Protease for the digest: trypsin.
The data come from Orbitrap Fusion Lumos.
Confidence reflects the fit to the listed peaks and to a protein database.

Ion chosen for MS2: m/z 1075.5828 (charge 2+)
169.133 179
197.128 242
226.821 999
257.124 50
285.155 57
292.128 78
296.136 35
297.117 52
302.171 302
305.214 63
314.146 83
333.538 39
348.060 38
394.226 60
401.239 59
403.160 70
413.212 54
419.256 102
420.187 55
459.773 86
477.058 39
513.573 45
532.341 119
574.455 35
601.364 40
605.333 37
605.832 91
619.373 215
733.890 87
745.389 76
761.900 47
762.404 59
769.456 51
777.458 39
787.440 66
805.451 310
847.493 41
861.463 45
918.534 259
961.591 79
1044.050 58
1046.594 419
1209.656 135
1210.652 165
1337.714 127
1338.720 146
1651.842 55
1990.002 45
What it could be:
1. (tmtpro)-NLSWLQYQQGQVVPVS - 99%
Monoisotopic mass: 2149.1492 Da
Precursor mass error: +0.8 ppm
Neutral mass: 2149.151 Da
Fragment assignments: 302.171 -> y3; 401.239 -> y4; 419.256 -> b1; 532.341 -> b2; 619.373 -> b3; 805.451 -> b4; 918.534 -> b5; 1046.594 -> b6; 1209.656 -> b7; 1337.714 -> b8; 601.364 -> b3-H2O; 787.440 -> b4-H2O; 777.458 -> a4; 285.155 -> GQV internal; 314.146 -> QQG internal; 413.212 -> QGQV internal; 420.187 -> QYQ internal; 305.214 -> whole tag; 1210.652 -> b7 13C; 1338.720 -> b8 13C